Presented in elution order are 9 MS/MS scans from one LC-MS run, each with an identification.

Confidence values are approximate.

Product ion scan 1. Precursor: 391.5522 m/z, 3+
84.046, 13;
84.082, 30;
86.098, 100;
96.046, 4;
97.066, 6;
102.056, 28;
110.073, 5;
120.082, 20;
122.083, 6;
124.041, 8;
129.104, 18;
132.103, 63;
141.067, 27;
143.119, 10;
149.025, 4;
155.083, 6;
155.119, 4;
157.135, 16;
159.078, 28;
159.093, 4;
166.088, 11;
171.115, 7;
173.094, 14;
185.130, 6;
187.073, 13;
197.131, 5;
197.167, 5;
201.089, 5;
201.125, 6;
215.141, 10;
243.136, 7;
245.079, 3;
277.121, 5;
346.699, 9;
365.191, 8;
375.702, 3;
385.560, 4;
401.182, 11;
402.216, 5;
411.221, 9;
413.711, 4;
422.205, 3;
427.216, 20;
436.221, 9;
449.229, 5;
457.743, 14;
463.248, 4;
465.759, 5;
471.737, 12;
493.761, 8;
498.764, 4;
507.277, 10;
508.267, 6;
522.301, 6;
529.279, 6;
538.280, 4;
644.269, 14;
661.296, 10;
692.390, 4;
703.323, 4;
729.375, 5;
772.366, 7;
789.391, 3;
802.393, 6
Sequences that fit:
* REDQDKVAVL	99%
Backbone bonds with an ion: 6 of 9
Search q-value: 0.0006
Residues whose order the peaks leave open: R1-D3, Q4-D5
Peak assignments:
84.046: immonium E-H2O
84.082: immonium K-NH3
86.098: immonium L/I
102.056: immonium E
132.103: y1
401.182: b3
427.216: b7-H2O 2+
436.221: b7 2+
471.737: b8 2+
644.269: b5
772.366: b6

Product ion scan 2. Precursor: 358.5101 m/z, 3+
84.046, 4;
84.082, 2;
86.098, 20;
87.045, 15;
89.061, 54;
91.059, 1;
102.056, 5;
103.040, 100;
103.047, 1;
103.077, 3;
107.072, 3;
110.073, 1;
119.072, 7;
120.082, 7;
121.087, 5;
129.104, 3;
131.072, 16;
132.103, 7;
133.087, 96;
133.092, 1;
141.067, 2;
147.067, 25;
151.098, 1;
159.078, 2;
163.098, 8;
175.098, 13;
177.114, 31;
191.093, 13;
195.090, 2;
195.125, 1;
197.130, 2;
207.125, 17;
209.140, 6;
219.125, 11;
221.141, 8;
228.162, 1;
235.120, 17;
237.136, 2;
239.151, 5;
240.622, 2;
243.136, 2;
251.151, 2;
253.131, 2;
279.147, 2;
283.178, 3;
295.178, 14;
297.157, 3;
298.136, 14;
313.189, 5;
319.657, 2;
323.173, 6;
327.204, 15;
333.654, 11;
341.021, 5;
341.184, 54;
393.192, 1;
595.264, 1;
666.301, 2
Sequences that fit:
* REGHDAFEL	90%
Backbone bonds with an ion: 4 of 8
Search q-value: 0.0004
Residues whose order the peaks leave open: R1-H4, F7-E8
Peak assignments:
84.046: immonium E-H2O
86.098: immonium L/I
102.056: immonium E
110.073: immonium H
120.082: immonium F
132.103: y1
240.622: b4 2+
243.136: y2-H2O
298.136: b5 2+
333.654: b6 2+
595.264: b5
666.301: b6

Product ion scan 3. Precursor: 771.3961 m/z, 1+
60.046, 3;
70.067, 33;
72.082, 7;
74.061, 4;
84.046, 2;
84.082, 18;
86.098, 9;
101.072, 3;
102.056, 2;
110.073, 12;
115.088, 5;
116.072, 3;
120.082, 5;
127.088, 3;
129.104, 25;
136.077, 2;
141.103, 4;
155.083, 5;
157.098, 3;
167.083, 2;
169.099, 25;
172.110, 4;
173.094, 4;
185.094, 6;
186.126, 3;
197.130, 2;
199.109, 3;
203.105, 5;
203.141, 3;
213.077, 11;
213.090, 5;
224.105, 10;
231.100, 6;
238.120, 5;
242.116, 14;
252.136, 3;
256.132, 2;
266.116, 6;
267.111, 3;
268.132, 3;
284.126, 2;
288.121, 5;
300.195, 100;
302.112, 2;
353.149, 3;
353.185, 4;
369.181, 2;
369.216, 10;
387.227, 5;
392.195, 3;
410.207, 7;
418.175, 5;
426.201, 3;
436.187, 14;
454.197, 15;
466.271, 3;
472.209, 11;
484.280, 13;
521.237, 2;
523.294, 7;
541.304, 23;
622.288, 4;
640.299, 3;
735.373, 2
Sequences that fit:
* TEGPSPAL	99%
Backbone bonds with an ion: 6 of 7
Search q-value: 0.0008
Residues whose order the peaks leave open: T1-E2
Peak assignments:
60.046: immonium S
70.067: immonium P
74.061: a1
84.046: immonium E-H2O
86.098: immonium L/I
102.056: immonium E
127.088: internal GP-CO
141.103: internal PA-CO
155.083: internal GP
157.098: internal PS-CO
167.083: internal PS-H2O
169.099: internal PA
185.094: internal PS
203.105: a2
203.141: y2
224.105: internal GPS-H2O
231.100: b2
238.120: internal SPA-H2O
242.116: internal GPS
256.132: internal SPA
266.116: internal EGP-H2O
284.126: internal EGP
288.121: b3
300.195: y3
353.185: internal PSPA
369.216: y4-H2O
387.227: y4
454.197: b5-H2O
466.271: y5-H2O
472.209: b5
484.280: y5
523.294: y6-H2O
541.304: y6
622.288: b7-H2O
640.299: b7

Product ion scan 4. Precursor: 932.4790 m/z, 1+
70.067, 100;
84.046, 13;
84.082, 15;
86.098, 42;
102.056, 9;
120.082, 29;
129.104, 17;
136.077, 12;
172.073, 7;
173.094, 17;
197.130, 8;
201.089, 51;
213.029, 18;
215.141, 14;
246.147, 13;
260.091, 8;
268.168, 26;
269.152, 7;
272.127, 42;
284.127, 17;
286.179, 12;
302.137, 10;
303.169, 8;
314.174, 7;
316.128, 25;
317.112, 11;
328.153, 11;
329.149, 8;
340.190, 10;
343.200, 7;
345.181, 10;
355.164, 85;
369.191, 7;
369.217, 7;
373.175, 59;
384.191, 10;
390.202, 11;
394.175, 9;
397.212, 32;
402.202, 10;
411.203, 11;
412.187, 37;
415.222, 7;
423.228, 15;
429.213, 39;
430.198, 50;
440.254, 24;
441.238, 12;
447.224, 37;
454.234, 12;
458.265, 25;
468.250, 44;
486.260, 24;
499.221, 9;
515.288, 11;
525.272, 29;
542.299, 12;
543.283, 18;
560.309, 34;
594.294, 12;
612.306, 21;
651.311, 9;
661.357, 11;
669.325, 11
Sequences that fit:
* AEATLGSGNL	99%
Backbone bonds with an ion: 7 of 9
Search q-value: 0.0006
Residues whose order the peaks leave open: A1-E2, N9-L10
Peak assignments:
84.046: immonium E-H2O
86.098: immonium L/I
102.056: immonium E
172.073: internal GN
173.094: a2
197.130: internal TL-H2O
201.089: b2
215.141: internal TL
246.147: y2
268.168: internal ATL-H2O
272.127: b3
284.127: internal EAT-H2O
286.179: internal ATL
302.137: internal EAT
303.169: y3
316.128: internal GSGN
343.200: internal ATLG
345.181: a4
373.175: b4
390.202: y4
415.222: internal EATL
429.213: y5-H2O
430.198: y5-NH3
447.224: y5
458.265: a5
468.250: b5-H2O
486.260: b5
515.288: a6
525.272: b6-H2O
542.299: y6-H2O
543.283: b6
560.309: y6
612.306: b7-H2O
661.357: y7
669.325: b8-H2O

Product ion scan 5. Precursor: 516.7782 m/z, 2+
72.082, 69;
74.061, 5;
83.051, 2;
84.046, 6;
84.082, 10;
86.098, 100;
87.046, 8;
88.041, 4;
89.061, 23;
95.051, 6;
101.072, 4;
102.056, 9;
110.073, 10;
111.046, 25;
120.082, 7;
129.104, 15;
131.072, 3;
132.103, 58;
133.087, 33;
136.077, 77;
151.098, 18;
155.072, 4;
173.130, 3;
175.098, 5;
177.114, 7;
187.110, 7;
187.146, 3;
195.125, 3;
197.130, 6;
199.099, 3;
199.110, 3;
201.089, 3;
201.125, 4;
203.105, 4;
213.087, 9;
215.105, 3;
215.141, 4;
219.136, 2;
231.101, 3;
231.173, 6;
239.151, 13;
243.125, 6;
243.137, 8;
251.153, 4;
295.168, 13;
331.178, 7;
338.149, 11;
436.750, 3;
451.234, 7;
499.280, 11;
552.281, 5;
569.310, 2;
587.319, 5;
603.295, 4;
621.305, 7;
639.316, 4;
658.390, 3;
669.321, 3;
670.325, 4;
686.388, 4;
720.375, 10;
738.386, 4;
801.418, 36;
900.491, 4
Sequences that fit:
* AEHITSVYL	99%
Backbone bonds with an ion: 7 of 8
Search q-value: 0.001
Residues whose order the peaks leave open: A1-E2
Peak assignments:
72.082: immonium V
74.061: immonium T
84.046: immonium E-H2O
86.098: immonium L/I
102.056: immonium E
110.073: immonium H
132.103: y1
136.077: immonium Y
187.110: internal SV
187.146: internal IT-CO
197.130: internal IT-H2O
201.089: b2
215.141: internal IT
251.153: internal HI
295.168: y2
338.149: b3
451.234: b4
552.281: b5
621.305: b6-H2O
639.316: b6
720.375: b7-H2O
738.386: b7

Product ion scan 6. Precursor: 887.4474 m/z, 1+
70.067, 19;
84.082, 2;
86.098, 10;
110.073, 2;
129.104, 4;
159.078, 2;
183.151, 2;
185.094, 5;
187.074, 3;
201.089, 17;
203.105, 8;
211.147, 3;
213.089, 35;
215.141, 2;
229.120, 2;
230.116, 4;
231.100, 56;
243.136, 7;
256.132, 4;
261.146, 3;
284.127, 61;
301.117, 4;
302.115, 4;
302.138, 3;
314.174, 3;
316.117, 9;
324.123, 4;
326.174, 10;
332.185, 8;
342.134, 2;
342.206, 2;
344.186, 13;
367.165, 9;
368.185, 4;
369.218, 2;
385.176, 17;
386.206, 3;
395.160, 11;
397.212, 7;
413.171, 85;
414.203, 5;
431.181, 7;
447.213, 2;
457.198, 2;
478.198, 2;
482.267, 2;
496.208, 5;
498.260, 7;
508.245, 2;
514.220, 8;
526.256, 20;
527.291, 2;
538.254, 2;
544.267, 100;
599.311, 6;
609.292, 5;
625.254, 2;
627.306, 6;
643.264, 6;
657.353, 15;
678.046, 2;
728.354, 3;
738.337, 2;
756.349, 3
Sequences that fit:
* TELPDAEL	99%
Backbone bonds with an ion: 6 of 7
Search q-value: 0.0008
Residues whose order the peaks leave open: T1-E2
Peak assignments:
70.067: immonium P
86.098: immonium L/I
159.078: internal DA-CO
183.151: internal LP-CO
185.094: internal PD-CO
187.074: internal DA
201.089: internal AE
203.105: a2
211.147: internal LP
213.089: internal PD
231.100: b2
243.136: y2-H2O
261.146: y2
284.127: internal PDA
314.174: y3-H2O
316.117: internal DAE
326.174: internal LPD
332.185: y3
344.186: b3
397.212: internal LPDA
413.171: internal PDAE
447.213: y4
526.256: y5-H2O
538.254: b5-H2O
544.267: y5
599.311: a6
609.292: b6-H2O
627.306: b6
657.353: y6
728.354: a7
738.337: b7-H2O
756.349: b7

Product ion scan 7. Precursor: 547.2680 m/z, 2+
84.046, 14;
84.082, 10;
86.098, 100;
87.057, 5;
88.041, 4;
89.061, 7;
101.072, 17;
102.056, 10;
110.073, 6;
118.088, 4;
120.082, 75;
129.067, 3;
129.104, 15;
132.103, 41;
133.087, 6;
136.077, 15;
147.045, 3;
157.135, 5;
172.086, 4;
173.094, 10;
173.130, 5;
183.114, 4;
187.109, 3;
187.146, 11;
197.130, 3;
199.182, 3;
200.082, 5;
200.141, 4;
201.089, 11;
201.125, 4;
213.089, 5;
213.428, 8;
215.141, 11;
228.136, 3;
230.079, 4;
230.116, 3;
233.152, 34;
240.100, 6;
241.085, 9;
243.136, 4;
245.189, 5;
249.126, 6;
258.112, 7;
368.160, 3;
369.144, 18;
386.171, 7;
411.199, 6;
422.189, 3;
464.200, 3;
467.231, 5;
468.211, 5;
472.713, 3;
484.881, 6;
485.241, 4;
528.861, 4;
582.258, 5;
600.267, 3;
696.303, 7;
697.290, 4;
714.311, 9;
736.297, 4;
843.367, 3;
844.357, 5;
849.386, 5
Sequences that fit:
* QEQVDNFTL	99%
Backbone bonds with an ion: 7 of 8
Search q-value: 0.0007
Residues whose order the peaks leave open: Q1-E2
Peak assignments:
84.046: immonium E-H2O
86.098: immonium L/I
87.057: immonium N
88.041: immonium D
101.072: a1
102.056: immonium E
120.082: immonium F
132.103: y1
200.141: internal QV-CO
215.141: y2-H2O
228.136: internal QV
230.079: internal DN
230.116: a2
233.152: y2
240.100: b2-H2O
241.085: b2-NH3
249.126: internal FT
258.112: b2
368.160: b3-H2O
369.144: b3-NH3
386.171: b3
467.231: b4-H2O
468.211: b4-NH3
485.241: b4
582.258: b5-H2O
600.267: b5
696.303: b6-H2O
697.290: b6-NH3
714.311: b6
843.367: b7-H2O
844.357: b7-NH3

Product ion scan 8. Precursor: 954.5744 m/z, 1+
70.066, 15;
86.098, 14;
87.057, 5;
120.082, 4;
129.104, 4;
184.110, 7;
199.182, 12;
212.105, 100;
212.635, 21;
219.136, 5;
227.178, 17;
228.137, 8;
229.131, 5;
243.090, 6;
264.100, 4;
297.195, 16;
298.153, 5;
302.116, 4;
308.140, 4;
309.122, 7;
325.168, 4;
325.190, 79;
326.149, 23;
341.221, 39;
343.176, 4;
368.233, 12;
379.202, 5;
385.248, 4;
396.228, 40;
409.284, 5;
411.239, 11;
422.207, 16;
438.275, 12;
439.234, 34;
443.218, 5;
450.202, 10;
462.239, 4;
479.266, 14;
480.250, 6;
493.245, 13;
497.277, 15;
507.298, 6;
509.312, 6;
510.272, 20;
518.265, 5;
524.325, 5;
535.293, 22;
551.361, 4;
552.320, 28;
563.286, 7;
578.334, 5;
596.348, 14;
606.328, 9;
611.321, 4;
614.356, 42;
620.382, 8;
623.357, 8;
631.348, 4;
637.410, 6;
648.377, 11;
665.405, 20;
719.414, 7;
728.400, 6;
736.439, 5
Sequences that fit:
* LINPNIATV	99%
Backbone bonds with an ion: 6 of 8
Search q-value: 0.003
Residues whose order the peaks leave open: T8-V9
Peak assignments:
70.066: immonium P
86.098: immonium L/I
87.057: immonium N
199.182: a2
219.136: y2
227.178: b2
325.190: internal INP
326.149: internal NPN
341.221: b3
385.248: y4-H2O
396.228: internal PNIA
438.275: b4
439.234: internal INPN
497.277: internal PNIAT
524.325: a5
535.293: b5-NH3
552.320: b5
596.348: y6-H2O
614.356: y6
637.410: a6
648.377: b6-NH3
665.405: b6
719.414: b7-NH3
728.400: y7
736.439: b7

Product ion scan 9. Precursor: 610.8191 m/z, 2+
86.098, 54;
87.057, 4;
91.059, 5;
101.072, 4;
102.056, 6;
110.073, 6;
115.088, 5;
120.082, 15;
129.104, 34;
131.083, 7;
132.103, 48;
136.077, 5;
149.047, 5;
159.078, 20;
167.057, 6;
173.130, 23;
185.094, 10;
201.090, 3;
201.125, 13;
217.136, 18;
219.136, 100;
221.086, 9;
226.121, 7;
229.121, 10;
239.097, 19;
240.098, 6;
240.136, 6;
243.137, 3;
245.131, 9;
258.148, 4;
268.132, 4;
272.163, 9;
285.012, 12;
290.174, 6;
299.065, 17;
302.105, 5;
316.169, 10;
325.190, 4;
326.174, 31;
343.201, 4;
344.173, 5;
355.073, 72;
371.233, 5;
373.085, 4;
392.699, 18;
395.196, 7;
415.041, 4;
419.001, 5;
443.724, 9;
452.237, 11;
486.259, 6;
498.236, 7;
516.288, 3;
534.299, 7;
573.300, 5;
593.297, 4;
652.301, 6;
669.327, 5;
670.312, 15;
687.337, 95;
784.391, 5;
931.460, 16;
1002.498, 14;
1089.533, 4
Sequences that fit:
* KELDSNPFASL	99%
Backbone bonds with an ion: 8 of 10
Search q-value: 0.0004
Residues whose order the peaks leave open: K1-E2, S5-N6
Peak assignments:
86.098: immonium L/I
87.057: immonium N
102.056: immonium E
120.082: immonium F
131.083: internal AS-CO
132.103: y1
159.078: internal AS
201.125: y2-H2O
217.136: internal PF-CO
219.136: y2
229.121: internal LD
240.136: b2-H2O
243.137: internal EL
245.131: internal PF
258.148: b2
272.163: y3-H2O
290.174: y3
316.169: internal PFA
344.173: b6 2+
371.233: b3
392.699: b7 2+
486.259: b4
516.288: y5-H2O
534.299: y5
669.327: b6-H2O
670.312: b6-NH3
687.337: b6
784.391: b7
931.460: b8
1002.498: b9
1089.533: b10

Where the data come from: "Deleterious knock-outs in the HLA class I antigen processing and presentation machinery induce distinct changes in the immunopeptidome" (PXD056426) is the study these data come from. The sample derives from Homo sapiens. The sample: strain: HAP1; material: cultured cells; extract: HLA class I immunopeptides (W6/32 immunoprecipitation). Enzyme field: none; sample not digested. Fragmentation: HCD; instrument: Q Exactive HF.